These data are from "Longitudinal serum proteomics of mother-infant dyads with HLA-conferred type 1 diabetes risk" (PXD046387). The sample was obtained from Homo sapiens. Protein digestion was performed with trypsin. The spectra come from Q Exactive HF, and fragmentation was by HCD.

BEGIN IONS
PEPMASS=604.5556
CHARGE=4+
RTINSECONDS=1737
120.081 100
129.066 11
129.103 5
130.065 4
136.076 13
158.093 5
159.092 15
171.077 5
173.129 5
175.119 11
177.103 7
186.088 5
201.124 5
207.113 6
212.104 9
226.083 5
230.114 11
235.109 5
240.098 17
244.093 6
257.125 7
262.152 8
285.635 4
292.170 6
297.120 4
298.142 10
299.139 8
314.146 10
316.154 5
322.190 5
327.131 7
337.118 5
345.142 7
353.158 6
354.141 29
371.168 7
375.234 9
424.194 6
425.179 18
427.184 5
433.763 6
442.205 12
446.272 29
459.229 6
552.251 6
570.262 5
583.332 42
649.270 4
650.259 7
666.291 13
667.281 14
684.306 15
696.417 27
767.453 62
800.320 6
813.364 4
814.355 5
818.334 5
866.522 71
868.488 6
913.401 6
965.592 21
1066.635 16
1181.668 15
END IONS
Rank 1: QQNAQGGFSSTQDTVVALHALSR
Confidence in the match: very high, 99%
Modified residues: none; Elemental formula: C101H163N33O36; Monoisotopic mass: 2414.1938 Da; Error: -0.2 ppm; Explained intensity: 84%; Bonds covered: 16 of 22; Organism: Homo sapiens
Ion assignments:
  120.081 imm. F
  866.522 y8
  767.453 y7
  583.332 y5
  446.272 y4
  354.141 b3-17
  696.417 y6
  965.592 y9
  425.179 b4-17
  240.098 b2-17
  1066.635 y10
  684.306 b7
  1181.668 y11
  667.281 b7-17
  666.291 b7-18
  442.205 b4
  230.114 int. TQ
  175.119 y1
  314.146 int. QNA
  298.142 int. DTV-18
  375.234 y3
  212.104 int. TQ-18
  262.152 y2
  257.125 b2
  327.131 int. TQD-18
  345.142 int. TQD
  371.168 b3
  292.170 y5^2
  244.093 int. QD
  424.194 b4-18
  433.763 y8^2
  552.251 b5-18
  353.158 b3-18
  207.113 int. FS-28
  201.124 int. TV
  186.088 int. NA
  316.154 int. DTV
  322.190 int. ALH
  158.093 y1-17
  235.109 int. FS
  173.129 int. TV-28
  814.355 b8-17
  570.262 b5
  813.364 b8-18